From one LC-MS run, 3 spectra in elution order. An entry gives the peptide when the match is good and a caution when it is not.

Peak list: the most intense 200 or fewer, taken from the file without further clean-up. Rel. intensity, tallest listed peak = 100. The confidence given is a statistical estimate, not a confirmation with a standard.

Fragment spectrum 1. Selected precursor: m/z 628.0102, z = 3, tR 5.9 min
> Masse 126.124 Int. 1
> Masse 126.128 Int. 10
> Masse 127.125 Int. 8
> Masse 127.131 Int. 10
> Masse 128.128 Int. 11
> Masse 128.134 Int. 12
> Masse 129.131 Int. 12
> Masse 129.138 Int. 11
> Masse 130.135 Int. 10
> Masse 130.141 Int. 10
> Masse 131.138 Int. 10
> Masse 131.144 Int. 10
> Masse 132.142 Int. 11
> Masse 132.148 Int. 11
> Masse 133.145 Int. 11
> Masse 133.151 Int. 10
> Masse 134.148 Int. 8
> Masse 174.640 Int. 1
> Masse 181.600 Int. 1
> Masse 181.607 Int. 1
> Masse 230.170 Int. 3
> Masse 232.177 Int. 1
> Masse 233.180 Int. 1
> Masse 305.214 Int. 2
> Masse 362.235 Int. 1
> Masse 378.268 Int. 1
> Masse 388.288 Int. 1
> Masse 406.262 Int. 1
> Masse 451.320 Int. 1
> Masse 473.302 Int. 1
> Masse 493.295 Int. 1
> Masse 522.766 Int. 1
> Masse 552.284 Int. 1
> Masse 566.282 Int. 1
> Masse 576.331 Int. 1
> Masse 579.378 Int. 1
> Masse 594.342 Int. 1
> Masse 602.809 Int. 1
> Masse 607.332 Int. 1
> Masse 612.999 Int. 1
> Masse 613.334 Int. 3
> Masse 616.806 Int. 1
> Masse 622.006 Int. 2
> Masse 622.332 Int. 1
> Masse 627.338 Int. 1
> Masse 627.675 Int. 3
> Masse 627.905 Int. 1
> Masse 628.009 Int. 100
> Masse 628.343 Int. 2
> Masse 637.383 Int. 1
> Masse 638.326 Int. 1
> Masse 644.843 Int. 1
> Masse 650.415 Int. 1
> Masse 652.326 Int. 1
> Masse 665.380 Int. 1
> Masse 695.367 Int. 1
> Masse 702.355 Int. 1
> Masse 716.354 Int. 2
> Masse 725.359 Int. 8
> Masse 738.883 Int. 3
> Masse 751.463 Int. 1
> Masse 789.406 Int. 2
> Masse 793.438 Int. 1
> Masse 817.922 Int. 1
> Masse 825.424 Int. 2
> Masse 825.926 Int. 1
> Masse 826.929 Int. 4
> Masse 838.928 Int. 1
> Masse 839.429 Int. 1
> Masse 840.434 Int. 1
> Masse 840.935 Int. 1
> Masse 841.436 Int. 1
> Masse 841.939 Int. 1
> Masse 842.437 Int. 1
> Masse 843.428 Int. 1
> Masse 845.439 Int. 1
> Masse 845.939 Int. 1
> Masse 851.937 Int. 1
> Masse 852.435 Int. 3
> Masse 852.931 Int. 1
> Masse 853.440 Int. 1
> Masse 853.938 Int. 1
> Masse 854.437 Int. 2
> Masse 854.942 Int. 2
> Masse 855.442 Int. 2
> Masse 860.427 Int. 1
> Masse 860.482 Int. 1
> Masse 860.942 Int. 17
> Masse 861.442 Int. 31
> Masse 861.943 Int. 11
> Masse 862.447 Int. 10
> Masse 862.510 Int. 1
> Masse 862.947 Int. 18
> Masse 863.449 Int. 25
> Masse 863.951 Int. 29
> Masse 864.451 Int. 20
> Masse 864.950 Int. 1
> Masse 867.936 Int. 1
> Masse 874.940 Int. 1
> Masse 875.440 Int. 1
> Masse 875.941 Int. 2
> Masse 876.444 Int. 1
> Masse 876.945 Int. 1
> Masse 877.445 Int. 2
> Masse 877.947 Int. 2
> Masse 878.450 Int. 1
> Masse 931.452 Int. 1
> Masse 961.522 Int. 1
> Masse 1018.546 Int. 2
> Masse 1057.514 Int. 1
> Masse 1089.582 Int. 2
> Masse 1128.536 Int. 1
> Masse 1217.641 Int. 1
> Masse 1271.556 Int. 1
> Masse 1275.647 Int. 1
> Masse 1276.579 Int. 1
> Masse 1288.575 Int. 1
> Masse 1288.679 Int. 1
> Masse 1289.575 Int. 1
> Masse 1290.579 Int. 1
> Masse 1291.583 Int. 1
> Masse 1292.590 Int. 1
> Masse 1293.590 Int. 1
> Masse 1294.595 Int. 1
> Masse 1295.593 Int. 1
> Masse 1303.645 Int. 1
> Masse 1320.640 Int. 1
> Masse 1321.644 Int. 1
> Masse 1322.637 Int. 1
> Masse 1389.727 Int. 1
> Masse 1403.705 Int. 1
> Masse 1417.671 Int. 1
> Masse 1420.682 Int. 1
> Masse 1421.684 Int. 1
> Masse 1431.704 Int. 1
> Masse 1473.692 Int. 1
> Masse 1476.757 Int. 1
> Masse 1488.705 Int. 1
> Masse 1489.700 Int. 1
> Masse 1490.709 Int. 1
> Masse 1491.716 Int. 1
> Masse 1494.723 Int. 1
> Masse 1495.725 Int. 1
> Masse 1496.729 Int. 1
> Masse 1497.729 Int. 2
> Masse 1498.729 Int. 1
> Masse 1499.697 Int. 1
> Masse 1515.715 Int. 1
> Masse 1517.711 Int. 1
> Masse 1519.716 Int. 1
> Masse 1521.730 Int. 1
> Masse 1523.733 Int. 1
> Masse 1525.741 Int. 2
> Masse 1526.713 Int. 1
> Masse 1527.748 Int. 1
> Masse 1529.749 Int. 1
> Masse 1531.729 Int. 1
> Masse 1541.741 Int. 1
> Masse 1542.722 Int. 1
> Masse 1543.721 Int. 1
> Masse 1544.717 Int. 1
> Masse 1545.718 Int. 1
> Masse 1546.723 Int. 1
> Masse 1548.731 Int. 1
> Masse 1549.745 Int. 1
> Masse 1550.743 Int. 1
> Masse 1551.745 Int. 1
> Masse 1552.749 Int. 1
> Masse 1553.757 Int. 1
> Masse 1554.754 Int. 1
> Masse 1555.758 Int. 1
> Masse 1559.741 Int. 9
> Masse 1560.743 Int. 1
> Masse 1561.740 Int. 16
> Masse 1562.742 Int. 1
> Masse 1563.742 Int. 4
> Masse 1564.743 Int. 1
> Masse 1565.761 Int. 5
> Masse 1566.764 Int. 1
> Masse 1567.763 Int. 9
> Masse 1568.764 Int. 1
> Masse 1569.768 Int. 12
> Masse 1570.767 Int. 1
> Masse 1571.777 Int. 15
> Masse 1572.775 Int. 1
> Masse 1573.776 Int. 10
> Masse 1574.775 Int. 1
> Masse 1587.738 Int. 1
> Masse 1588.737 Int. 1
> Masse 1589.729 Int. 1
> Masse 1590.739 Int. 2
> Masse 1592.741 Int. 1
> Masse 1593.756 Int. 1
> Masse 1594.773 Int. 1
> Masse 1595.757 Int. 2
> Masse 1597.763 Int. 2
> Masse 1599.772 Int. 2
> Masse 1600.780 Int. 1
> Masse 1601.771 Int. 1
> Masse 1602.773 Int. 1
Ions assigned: none
Rank 1: no confident match

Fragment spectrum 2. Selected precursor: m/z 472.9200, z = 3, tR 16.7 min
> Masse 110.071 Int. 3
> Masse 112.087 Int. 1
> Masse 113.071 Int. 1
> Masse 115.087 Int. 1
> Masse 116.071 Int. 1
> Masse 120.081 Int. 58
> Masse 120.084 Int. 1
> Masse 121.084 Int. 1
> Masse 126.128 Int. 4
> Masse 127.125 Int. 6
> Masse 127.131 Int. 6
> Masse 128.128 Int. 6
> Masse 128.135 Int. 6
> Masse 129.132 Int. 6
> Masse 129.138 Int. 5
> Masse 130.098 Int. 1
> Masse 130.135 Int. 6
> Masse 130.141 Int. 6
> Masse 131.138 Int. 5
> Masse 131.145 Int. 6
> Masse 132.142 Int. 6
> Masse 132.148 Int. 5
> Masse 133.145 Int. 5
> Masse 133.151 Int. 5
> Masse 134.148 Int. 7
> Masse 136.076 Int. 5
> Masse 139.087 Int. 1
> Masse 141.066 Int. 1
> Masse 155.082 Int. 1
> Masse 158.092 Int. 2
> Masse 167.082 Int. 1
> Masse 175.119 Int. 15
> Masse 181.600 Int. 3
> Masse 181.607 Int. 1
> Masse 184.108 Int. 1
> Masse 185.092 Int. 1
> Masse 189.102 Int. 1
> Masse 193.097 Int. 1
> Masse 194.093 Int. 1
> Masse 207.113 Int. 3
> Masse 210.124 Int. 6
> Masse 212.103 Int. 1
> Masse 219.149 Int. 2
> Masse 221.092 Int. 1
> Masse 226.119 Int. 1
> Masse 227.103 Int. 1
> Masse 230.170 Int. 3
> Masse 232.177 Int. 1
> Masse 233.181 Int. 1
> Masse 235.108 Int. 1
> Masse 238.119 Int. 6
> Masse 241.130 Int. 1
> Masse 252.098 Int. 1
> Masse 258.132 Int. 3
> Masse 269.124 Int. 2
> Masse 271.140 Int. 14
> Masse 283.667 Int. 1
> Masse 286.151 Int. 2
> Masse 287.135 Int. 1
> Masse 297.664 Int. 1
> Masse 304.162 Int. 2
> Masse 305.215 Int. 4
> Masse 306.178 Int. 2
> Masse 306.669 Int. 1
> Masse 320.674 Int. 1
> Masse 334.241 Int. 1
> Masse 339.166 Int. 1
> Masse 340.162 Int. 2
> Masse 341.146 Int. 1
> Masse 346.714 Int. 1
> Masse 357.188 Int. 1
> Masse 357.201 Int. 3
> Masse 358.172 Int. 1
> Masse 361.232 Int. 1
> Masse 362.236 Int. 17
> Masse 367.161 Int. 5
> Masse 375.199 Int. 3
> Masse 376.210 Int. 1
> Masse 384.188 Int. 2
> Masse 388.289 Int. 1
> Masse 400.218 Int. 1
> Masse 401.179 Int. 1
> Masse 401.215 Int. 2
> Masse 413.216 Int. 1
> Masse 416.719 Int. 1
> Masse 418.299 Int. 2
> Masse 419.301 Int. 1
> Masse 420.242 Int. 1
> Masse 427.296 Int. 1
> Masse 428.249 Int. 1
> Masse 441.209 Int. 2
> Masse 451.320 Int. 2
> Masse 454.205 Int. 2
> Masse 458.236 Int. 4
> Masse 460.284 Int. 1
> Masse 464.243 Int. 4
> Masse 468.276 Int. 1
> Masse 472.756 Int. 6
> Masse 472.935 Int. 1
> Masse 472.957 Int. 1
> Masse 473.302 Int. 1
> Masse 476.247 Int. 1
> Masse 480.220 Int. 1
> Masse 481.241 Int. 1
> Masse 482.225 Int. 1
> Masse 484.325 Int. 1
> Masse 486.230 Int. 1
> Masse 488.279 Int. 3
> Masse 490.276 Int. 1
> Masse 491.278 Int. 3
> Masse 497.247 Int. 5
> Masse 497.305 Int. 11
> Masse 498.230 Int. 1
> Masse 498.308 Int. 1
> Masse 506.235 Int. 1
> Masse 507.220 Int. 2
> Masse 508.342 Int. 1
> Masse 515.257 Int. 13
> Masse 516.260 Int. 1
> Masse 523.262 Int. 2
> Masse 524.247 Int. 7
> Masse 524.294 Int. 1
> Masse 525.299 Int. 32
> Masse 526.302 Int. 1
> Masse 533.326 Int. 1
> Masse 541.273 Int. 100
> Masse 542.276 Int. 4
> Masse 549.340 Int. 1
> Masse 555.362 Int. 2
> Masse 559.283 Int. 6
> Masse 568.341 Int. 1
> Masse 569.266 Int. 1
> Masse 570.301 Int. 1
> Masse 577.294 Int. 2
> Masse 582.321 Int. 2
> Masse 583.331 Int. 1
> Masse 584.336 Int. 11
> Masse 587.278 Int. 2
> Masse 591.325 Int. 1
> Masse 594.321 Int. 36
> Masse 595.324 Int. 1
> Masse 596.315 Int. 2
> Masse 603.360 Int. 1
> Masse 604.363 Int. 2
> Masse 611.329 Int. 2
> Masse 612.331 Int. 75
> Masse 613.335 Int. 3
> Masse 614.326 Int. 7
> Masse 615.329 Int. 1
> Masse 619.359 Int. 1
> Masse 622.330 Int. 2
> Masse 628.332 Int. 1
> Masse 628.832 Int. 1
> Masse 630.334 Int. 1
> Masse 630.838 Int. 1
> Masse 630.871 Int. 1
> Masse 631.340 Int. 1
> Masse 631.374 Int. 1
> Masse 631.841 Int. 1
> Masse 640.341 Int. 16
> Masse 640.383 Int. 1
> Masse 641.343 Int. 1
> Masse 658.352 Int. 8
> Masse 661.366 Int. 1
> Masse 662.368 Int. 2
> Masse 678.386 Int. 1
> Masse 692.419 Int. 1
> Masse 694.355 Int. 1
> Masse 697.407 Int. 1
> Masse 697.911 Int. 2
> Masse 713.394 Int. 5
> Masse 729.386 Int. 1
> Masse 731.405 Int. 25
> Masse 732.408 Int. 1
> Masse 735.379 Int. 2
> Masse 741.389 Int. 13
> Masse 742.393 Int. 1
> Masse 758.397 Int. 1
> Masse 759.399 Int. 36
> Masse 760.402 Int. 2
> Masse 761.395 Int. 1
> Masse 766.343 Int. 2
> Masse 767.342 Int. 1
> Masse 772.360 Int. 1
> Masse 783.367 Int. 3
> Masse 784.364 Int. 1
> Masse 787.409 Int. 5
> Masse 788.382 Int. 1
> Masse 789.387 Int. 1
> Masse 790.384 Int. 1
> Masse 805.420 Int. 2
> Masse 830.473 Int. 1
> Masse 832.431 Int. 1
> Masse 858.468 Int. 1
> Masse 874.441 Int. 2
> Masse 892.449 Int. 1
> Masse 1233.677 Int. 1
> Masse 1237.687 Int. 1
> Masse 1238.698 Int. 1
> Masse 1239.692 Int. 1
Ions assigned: 175.119 is y1 +R, 304.162 is y2 +E, 375.199 is y3 +A, 458.236 is y4 +T(-h2o), 559.283 is y5 +T, 658.352 is y6 +V, 805.420 is y7 +F, 892.449 is y8 +S, 362.236 is b1 +(tmtpro)-G, 525.299 is b2 +Y, 612.331 is b3 +S, 759.399 is b4 +F, 858.468 is b5 +V, 158.092 is y1-17, 286.151 is y2-18, 287.135 is y2-17, 357.188 is y3-18, 358.172 is y3-17, 441.209 is y4-17, 541.273 is y5-18, 271.140 is y5-18^2, 640.341 is y6-18, 320.674 is y6-18^2, 787.409 is y7-18, 874.441 is y8-18, 594.321 is b3-18, 741.389 is b4-18, 334.241 is a1, 497.305 is a2, 584.336 is a3, 731.405 is a4, 830.473 is a5, 155.082 is int(T(-h2o)A), 167.082 is int(TT(-h2o)-18), 185.092 is int(TT(-h2o)), 207.113 is int(SF-28), 235.108 is int(SF), 112.087 is imm(R-17), 120.081 is imm(F), 136.076 is imm(Y), 305.215 is cleaved tag, 126.128 is tag reporter, 127.125 is tag reporter, 127.131 is tag reporter, 128.128 is tag reporter, 128.135 is tag reporter, 129.132 is tag reporter, 129.138 is tag reporter, 130.135 is tag reporter, 130.141 is tag reporter, 131.138 is tag reporter, 131.145 is tag reporter, 132.142 is tag reporter, 132.148 is tag reporter, 133.145 is tag reporter, 133.151 is tag reporter, 134.148 is tag reporter, 121.084 is imm(F) M+1, 498.308 is a2 M+1, 526.302 is b2 M+1, 542.276 is y5-18 M+1, 595.324 is b3-18 M+1, 613.335 is b3 M+1, 641.343 is y6-18 M+1, 732.408 is a4 M+1, 742.393 is b4-18 M+1, 760.402 is b4 M+1
Rank 1: (tmtpro)-GYSFVTT(-h2o)AER
Conf.: 0.60
Not ruled out: (tmtpro)-GYSFVT(-h2o)TAER - 0.30
Too few site-determining ions to place the modification firmly.

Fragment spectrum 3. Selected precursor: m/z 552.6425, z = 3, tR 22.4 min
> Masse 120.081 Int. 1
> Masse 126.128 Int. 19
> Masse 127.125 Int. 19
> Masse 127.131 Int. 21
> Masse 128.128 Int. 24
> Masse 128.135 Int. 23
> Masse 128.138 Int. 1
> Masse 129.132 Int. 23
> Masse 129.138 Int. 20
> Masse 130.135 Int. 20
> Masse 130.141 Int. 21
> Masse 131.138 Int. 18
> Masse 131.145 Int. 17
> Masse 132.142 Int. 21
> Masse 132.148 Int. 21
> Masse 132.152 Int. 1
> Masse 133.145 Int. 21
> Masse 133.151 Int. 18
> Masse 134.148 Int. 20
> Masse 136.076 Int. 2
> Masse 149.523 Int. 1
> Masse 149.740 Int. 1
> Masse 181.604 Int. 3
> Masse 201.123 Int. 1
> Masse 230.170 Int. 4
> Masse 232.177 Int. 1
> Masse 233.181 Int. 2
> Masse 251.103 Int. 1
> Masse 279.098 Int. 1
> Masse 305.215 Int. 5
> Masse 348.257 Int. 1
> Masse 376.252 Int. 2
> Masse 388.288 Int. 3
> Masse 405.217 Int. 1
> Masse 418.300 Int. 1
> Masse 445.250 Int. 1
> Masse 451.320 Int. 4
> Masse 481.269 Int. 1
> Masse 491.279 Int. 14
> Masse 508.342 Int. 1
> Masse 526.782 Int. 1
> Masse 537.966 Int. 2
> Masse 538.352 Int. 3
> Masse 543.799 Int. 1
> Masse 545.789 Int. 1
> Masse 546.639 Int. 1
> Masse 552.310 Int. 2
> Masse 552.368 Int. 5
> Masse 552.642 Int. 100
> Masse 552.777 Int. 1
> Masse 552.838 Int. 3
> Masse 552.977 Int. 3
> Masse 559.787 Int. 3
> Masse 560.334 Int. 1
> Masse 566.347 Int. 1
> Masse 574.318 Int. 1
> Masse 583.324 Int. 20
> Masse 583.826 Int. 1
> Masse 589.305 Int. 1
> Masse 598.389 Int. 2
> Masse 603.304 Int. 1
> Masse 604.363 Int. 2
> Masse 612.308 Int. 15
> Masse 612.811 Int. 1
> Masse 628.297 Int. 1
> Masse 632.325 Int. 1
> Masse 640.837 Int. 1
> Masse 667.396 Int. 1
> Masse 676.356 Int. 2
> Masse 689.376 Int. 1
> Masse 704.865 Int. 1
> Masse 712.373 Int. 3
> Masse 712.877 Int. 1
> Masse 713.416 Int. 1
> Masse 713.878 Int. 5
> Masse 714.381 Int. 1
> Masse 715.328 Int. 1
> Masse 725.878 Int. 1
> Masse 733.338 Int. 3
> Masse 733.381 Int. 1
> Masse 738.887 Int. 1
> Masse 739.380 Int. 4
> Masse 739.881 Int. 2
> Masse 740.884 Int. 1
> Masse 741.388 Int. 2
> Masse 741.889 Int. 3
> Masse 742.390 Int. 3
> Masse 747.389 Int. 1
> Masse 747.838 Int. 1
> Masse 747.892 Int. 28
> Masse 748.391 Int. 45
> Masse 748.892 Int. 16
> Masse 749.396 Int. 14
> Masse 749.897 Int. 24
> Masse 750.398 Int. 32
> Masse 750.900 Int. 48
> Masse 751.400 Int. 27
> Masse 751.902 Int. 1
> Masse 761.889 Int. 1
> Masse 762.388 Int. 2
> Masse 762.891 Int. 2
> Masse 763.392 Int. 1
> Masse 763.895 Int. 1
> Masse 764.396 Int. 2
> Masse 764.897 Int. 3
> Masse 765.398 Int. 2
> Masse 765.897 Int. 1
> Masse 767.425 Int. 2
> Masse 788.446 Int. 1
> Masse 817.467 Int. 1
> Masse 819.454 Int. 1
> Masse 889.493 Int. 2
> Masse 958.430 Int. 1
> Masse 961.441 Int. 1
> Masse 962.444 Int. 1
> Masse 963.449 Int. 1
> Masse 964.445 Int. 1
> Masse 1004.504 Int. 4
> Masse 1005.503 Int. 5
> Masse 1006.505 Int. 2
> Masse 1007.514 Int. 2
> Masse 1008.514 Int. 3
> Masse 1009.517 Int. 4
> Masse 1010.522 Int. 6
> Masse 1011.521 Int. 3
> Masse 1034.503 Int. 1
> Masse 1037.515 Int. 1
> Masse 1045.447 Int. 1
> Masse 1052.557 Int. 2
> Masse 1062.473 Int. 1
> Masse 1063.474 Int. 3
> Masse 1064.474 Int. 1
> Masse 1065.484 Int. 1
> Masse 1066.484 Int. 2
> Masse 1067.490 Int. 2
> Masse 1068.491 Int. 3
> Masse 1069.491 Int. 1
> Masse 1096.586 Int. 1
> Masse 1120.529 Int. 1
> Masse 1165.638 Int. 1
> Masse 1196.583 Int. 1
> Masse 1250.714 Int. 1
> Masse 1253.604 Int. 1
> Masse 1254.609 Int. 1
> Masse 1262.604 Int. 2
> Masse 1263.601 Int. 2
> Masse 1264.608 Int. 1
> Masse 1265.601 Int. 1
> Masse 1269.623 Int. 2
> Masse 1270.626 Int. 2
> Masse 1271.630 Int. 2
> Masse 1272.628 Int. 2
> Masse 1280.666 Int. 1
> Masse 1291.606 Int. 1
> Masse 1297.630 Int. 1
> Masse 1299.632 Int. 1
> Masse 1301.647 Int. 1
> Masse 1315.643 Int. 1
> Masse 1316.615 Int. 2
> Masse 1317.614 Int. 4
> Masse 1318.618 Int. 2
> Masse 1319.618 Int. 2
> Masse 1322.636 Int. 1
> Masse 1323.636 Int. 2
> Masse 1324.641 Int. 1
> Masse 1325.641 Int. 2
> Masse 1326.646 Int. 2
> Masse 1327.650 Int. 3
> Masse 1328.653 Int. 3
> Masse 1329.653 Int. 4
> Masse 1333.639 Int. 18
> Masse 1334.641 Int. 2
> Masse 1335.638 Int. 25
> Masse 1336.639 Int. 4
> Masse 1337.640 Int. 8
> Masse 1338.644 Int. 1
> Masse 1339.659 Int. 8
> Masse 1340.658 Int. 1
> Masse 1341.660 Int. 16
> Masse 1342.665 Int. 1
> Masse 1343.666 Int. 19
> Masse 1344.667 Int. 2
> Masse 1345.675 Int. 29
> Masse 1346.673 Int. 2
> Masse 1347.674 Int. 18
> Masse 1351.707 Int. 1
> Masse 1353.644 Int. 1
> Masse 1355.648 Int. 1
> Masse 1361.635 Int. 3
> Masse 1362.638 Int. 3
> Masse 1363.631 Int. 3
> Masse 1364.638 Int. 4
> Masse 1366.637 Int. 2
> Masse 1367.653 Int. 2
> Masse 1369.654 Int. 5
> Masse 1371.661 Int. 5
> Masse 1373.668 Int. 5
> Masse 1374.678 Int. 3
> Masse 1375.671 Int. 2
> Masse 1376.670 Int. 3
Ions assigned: 451.320 is y1 +K(tmtpro), 538.352 is y2 +S, 689.376 is y3 +E(na), 788.446 is y4 +V, 889.493 is y5 +T, 445.250 is y5^2, 1052.557 is y6 +Y, 526.782 is y6^2, 1165.638 is y7 +L, 583.324 is y7^2, 1280.666 is y8 +D, 640.837 is y8^2, 376.252 is b1 +(tmtpro)-A, 491.279 is b2 +D, 604.363 is b3 +L, 767.425 is b4 +Y, 574.318 is y7-18^2, 632.325 is y8-17^2, 348.257 is a1, 546.639 is p-18^3, 552.642 is p^3, 136.076 is imm(Y), 305.215 is cleaved tag, 126.128 is tag reporter, 127.125 is tag reporter, 127.131 is tag reporter, 128.128 is tag reporter, 128.135 is tag reporter, 128.138 is tag reporter, 129.132 is tag reporter, 129.138 is tag reporter, 130.135 is tag reporter, 130.141 is tag reporter, 131.138 is tag reporter, 131.145 is tag reporter, 132.142 is tag reporter, 132.148 is tag reporter, 132.152 is tag reporter, 133.145 is tag reporter, 133.151 is tag reporter, 134.148 is tag reporter, 552.977 is p^3 M+1, 583.826 is y7^2 M+1
Rank 1: (tmtpro)-ADLYTVESK(tmtpro) with a sodium ion in place of a proton (+21.982 Da); the site is not settled
Conf.: 0.40

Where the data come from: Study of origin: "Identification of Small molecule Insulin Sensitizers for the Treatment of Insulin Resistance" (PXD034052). Sample: Mus musculus. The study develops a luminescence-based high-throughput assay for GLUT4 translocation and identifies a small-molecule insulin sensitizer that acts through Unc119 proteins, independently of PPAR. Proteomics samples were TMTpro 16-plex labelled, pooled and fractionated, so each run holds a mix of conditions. Reduction, alkylation, SP3 cleanup, trypsin/Lys-C digestion, TMTpro-16plex labelling, pooling, basic pH reverse-phase fractionation (24 fractions, 12 analysed), stage-tip desalting, LC-MS/MS on Orbitrap Eclipse. Sample conditions: multiplex: pooled TMTpro-16plex channels of mixed experimental conditions. The digest was prepared with trypsin. Fragmentation by HCD; spectra measured on Orbitrap Eclipse.